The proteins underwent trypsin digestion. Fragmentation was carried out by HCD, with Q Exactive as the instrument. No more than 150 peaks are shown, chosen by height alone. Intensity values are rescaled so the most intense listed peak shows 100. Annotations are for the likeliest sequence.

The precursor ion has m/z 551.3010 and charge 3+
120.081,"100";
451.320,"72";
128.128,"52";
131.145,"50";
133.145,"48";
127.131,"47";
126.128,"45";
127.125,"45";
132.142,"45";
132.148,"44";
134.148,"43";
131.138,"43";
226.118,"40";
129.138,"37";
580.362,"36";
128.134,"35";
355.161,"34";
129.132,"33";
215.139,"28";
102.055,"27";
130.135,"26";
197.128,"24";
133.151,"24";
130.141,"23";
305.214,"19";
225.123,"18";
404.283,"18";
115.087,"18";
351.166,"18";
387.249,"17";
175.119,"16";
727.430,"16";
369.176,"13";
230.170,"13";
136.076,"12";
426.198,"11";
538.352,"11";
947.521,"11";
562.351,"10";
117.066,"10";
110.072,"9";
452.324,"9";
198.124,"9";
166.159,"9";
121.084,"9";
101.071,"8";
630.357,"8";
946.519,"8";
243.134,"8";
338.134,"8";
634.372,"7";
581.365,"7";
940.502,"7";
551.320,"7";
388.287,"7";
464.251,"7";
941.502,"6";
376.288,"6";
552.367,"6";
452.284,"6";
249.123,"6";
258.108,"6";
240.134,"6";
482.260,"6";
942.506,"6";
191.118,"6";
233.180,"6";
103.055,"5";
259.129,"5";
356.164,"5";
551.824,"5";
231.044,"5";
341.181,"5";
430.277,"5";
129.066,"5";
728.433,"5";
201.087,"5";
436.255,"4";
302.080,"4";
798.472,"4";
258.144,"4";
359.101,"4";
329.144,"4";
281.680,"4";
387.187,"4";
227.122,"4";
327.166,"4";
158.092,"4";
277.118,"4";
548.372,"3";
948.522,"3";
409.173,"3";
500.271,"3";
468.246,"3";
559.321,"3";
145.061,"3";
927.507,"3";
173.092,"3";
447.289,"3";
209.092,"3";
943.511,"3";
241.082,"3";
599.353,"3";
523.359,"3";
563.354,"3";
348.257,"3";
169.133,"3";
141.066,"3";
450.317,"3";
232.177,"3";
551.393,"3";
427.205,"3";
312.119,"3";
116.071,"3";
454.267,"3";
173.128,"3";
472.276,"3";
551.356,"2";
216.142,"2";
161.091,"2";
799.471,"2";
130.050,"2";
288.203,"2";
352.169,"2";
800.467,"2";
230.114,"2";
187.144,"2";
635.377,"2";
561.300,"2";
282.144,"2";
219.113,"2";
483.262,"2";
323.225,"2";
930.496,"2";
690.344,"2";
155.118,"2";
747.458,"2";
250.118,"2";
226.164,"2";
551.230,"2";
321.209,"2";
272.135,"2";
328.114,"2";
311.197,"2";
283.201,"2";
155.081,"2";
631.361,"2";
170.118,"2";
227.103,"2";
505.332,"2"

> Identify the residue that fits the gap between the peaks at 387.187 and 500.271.
That is a gap of 113.084, so it matches leucine or isoleucine (L/I) (residue mass 113.084).

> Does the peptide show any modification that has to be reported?
Yes, record a TMTpro tag on K12.

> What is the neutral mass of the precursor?
Computed: 1650.881 Da. Method: (m/z − 1.00728) × 3.

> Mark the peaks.
120.08: immonium F | 451.32: y(1) | 128.13: tag reporter | 131.15: tag reporter | 133.15: tag reporter | 127.13: tag reporter | 126.13: tag reporter | 127.13: tag reporter | 132.14: tag reporter | 132.15: tag reporter | 134.15: tag reporter | 131.14: tag reporter | 129.14: tag reporter | 580.36: y(2) | 128.13: tag reporter | 355.16: internal PQE | 129.13: tag reporter | 215.14: a(2) | 102.06: a(1) | 130.14: tag reporter | 133.15: tag reporter | 130.14: tag reporter | 305.21: cleaved tag | 225.12: b(2)-H2O | 727.43: y(3) | 369.18: b(4)-H2O | 426.20: internal PQEA | 562.35: y(2)-H2O | 452.32: y(1) M+1 | 121.08: immonium F M+1 | 101.07: immonium Q | 243.13: b(2) | 581.37: y(2) M+1 | 240.13: internal LGS-H2O | 482.26: b(5)-H2O | 356.16: internal PQE M+1 | 728.43: y(3) M+1 | 798.47: y(4) | 258.14: internal LGS | 329.14: internal QEA | 281.68: y(2)-H2O^2+ | 387.19: b(4) | 500.27: b(5) | 468.25: internal LPQE | 927.51: y(5) | 563.35: y(2)-H2O M+1 | 427.21: internal PQEA M+1 | 472.28: a(5) | 216.14: a(2) M+1 | 799.47: y(4) M+1 | 282.14: b(3)-H2O | 483.26: b(5)-H2O M+1 | 226.16: y(1)^2+

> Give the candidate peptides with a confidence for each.
ELGSLPQEAFEK[TMTpro], secure

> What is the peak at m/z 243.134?
The ion observed at m/z 243.134 is b(2). It represents the first 2 residues (EL), charge 1+.

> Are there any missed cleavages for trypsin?
None were missed.

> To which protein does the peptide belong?
Structural maintenance of chromosomes protein 3 (SMC3, Q9UQE7), residues 945 to 956.

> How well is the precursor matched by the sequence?
The m/z should be 551.3003 in theory, so the error is +1.3 ppm.